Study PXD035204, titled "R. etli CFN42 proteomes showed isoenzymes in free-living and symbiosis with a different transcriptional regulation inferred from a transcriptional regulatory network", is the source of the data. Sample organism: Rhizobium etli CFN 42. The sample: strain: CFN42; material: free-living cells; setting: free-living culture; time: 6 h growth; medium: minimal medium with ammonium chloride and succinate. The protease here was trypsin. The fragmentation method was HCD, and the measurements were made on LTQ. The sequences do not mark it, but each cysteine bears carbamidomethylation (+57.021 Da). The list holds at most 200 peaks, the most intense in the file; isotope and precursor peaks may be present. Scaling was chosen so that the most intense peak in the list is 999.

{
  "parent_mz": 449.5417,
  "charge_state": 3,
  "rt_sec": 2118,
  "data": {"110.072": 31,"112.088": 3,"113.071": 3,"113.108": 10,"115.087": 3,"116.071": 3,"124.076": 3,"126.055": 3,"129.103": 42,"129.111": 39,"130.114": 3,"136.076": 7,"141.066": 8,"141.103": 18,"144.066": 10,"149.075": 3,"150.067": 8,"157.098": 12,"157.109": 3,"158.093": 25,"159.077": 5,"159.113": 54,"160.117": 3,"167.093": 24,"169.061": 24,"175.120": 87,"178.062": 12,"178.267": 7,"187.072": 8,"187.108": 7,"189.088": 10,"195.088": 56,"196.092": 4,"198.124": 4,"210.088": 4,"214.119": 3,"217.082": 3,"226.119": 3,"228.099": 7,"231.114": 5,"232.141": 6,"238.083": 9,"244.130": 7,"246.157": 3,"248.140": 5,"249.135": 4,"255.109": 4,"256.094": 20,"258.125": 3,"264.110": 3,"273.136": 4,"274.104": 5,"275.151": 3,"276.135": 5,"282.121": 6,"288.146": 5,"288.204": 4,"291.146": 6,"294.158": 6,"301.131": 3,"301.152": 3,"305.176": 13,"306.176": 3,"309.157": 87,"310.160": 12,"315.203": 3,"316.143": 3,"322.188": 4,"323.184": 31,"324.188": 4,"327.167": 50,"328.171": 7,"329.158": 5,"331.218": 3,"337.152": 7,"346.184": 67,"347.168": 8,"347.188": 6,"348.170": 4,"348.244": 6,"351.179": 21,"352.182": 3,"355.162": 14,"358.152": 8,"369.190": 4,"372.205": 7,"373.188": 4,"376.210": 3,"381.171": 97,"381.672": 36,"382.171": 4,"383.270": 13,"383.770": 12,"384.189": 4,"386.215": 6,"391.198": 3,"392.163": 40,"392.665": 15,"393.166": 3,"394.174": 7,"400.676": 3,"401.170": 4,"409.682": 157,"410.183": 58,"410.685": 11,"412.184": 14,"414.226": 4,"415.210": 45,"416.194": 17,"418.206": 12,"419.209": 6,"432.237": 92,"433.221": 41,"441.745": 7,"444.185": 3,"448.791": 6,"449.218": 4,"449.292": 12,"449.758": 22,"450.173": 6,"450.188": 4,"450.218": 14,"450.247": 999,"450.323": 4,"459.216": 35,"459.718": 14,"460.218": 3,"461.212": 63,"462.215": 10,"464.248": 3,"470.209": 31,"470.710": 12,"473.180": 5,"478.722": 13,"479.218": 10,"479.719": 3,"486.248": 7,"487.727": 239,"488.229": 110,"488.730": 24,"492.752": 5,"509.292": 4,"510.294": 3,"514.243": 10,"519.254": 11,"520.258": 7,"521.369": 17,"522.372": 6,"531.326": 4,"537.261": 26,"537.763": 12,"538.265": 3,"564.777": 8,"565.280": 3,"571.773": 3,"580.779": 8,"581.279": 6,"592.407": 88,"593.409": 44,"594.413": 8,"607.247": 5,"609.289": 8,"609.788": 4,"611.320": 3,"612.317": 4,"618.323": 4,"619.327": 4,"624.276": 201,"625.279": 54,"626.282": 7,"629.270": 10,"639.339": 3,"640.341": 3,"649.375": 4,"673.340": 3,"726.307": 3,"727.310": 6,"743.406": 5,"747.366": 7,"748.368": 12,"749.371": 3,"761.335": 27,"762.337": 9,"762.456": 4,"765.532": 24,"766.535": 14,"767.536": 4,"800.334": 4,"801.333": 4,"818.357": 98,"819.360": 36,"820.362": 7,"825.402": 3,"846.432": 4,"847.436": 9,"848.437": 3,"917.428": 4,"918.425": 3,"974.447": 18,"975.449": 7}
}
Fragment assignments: 175.120 [y1], 232.141 [y2], 346.184 [y3], 461.212 [y4], 624.276 [y5], 761.335 [y6], 381.171 [y6^2+], 818.357 [y7], 409.682 [y7^2+], 917.428 [y8], 459.216 [y8^2+], 974.447 [y9], 487.727 [y9^2+], 537.261 [y10^2+], 580.779 [y11^2+], 609.289 [y12^2+], 187.072 [b2], 274.104 [b3], 157.109 [y1-H2O], 158.093 [y1-NH3], 328.171 [y3-H2O], 329.158 [y3-NH3], 444.185 [y4-NH3], 607.247 [y5-NH3], 801.333 [y7-NH3], 400.676 [y7-H2O^2+], 401.170 [y7-NH3^2+], 478.722 [y9-H2O^2+], 571.773 [y11-H2O^2+], 169.061 [b2-H2O], 256.094 [b3-H2O], 355.162 [b4-H2O], 412.184 [b5-H2O], 159.077 [a2], 129.103 [int(VG-CO)], 157.098 [int(VG)], 159.113 [int(SV-CO)], 167.093 [int(GH-CO)], 187.108 [int(SV)], 195.088 [int(GH)], 214.119 [int(GVG)], 226.119 [int(GSV-H2O)], 244.130 [int(GSV)], 273.136 [int(HY-CO)], 294.158 [int(VGH)], 301.131 [int(HY)], 301.152 [int(GSVG)], 351.179 [int(GVGH)], 358.152 [int(GHY)], 473.180 [int(GHYD)], 110.072 [H immonium], 112.088 [R-NH3 immonium], 136.076 [Y immonium], 160.117 [int(SV-CO) 13C], 196.092 [int(GH) 13C], 347.188 [y3 13C], 352.182 [int(GVGH) 13C], 381.672 [y6^2+ 13C], 382.171 [y6^2+ 13C2], 410.183 [y7^2+ 13C], 410.685 [y7^2+ 13C2], 459.718 [y8^2+ 13C], 460.218 [y8^2+ 13C2], 462.215 [y4 13C], 488.229 [y9^2+ 13C], 488.730 [y9^2+ 13C2], 537.763 [y10^2+ 13C], 538.265 [y10^2+ 13C2], 581.279 [y11^2+ 13C], 609.788 [y12^2+ 13C], 625.279 [y5 13C], 626.282 [y5 13C2], 762.337 [y6 13C], 819.360 [y7 13C], 820.362 [y7 13C2], 918.425 [y8 13C], 975.449 [y9 13C]
What it could be:
#1 EGSVGVGHYDNGR (confidence 99%)
Mods: none | Precursor mass error: +1.6 ppm | Bonds covered: 12 of 12 | Neutral mass: 1345.603 Da | Stretches of unproven order: none